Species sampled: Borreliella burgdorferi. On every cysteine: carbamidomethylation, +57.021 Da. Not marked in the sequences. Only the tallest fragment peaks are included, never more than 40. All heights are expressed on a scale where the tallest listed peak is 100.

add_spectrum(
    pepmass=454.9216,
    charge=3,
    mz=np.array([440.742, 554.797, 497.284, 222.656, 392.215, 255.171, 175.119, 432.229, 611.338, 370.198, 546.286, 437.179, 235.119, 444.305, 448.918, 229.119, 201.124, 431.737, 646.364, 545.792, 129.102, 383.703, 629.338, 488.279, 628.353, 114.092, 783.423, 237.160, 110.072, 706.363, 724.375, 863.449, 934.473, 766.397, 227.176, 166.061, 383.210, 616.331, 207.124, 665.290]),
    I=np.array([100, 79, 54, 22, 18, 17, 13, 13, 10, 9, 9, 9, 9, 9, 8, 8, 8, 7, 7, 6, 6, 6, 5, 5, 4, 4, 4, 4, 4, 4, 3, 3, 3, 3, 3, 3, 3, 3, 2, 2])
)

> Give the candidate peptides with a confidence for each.
(ac)-IVN(deam)IYNKLETI, 90%

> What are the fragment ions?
{"114.092": "y1-H2O", "201.124": "internal N(deam)I-CO", "227.176": "a2", "229.119": "internal N(deam)I", "237.160": "b2-H2O", "255.171": "b2", "370.198": "b3", "431.737": "y7-H2O^2", "432.229": "y7-NH3^2", "440.742": "y7^2", "448.918": "precursor-H2O^3", "488.279": "y8-H2O^2", "497.284": "y8^2", "545.792": "y9-H2O^2", "546.286": "y9-NH3^2", "554.797": "y9^2", "616.331": "b10^2", "863.449": "y7-NH3"}